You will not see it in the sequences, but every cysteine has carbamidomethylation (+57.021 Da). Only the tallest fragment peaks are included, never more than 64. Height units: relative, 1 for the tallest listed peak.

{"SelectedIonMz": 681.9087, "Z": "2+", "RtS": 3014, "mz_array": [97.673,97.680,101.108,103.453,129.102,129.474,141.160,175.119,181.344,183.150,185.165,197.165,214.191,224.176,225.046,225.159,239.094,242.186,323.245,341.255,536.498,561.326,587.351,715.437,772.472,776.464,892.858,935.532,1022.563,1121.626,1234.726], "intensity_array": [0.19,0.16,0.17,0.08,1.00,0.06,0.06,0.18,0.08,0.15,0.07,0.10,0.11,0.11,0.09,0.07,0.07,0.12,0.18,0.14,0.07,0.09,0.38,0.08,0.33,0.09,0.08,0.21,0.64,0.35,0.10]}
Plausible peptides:
1. KLVSYGKPLTTR, 0.99
Modifications: none; Elemental formula: C62H107N17O17; Theoretical neutral mass: 1361.8031 Da; Precursor mass error: -0.2 ppm; Intensity explained: 60%; Bond coverage: 8 of 11; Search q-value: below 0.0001; Measured neutral mass: 1361.803 Da; Stretches of unproven order: P8-T11
Assignments:
175.12: y1
587.35: y5
715.44: y6
772.47: y7
935.53: y8
1022.56: y9
1121.63: y10
561.33: y10++
1234.73: y11
242.19: b2
341.26: b3
776.46: b7
224.18: b2-H2O
225.16: b2-NH3
323.25: b3-H2O
101.11: a1
214.19: a2

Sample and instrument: Organisms in this study: Leishmania tarentolae and Trypanosoma cruzi cruzi. Digest: trypsin. Instrument = Q Exactive; fragmentation = HCD.